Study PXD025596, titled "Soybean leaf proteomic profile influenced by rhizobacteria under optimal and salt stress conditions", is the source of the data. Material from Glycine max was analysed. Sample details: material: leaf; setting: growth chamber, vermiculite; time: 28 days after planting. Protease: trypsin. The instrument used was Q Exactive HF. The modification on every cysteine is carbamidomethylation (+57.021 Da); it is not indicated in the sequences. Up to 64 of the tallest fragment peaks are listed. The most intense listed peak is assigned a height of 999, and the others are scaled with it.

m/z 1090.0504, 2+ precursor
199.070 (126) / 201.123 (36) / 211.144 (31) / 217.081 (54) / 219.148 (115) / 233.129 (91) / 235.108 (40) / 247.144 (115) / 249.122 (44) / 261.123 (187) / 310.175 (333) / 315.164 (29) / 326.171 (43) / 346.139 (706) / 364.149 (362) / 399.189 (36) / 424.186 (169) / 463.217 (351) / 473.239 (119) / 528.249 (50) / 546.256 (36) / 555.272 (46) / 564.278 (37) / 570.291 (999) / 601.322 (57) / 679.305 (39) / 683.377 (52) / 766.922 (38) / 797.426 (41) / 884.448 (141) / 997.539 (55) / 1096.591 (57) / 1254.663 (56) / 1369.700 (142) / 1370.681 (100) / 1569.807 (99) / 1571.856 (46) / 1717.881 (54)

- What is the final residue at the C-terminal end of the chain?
  K = lysine.

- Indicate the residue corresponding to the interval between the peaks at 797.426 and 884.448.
  Gap 87.022: serine (S), residue mass 87.032.

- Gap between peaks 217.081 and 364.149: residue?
  gap=147.068; residue=phenylalanine (F); residue mass=147.068

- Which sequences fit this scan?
  DTFVFSIDGTVLSNIPYYK
Reliability: very high, 99%
Competing matches: none close

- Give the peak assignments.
  y4	570.291
b3-H2O	346.139
b3	364.149
b4	463.217
y2	310.175
internal PY	261.123
internal PYY	424.186
y12	1369.700
y7	884.448
b2-H2O	199.070
y3	473.239
internal FV-CO	219.148
internal FV	247.144
y14	1569.807
internal PY-CO	233.129
y9	1096.591
y11	1254.663
y8	997.539
b2	217.081
y5	683.377
internal TF	249.122
y6	797.426
internal FS	235.108
b6-H2O	679.305
internal SI	201.123
internal IP	211.144
internal LSN	315.164

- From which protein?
  Stem 31 kDa glycoprotein (VSP25, P10742), residues 98 to 116; number of other genes with the same peptide: 2.

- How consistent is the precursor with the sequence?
  A theoretical m/z of 1090.0515 puts the error at -1.0 ppm.

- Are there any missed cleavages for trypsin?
  It has none.